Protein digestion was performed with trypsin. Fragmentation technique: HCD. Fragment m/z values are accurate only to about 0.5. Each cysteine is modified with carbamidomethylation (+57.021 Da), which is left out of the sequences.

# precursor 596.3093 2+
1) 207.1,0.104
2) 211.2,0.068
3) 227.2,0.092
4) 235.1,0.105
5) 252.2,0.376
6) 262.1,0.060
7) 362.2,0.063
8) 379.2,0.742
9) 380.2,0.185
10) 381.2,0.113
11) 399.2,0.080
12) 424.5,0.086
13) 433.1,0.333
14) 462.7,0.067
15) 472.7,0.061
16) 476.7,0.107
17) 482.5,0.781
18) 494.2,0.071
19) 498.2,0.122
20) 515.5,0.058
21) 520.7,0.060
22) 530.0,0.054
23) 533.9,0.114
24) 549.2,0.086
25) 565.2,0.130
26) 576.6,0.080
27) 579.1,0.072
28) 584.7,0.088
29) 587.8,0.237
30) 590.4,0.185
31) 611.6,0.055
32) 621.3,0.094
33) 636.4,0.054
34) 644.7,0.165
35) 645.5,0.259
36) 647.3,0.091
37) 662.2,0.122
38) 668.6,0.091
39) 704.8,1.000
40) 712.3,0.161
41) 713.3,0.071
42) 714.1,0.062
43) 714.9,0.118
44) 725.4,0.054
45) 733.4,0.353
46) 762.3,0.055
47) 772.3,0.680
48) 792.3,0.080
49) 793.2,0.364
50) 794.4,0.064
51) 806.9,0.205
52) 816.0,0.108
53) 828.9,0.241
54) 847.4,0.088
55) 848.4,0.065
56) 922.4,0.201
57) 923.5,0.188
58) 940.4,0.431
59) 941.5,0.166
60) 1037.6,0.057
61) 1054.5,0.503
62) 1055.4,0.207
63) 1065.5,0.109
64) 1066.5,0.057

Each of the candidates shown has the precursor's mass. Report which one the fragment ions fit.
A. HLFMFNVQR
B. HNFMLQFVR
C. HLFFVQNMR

B. Looking at matched b and y ions, we get 3 for A, 8 for B and 6 for C.

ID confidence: 0.99
Peak labels:
b2-NH3 235.1
b2 252.2
b3 399.2
b4 530.0
y4 549.2
y5 662.2
y6 793.2
y7 940.4
y7 iso1 941.5
y8-NH3 1037.6
y8 1054.5
y8 iso1 1055.4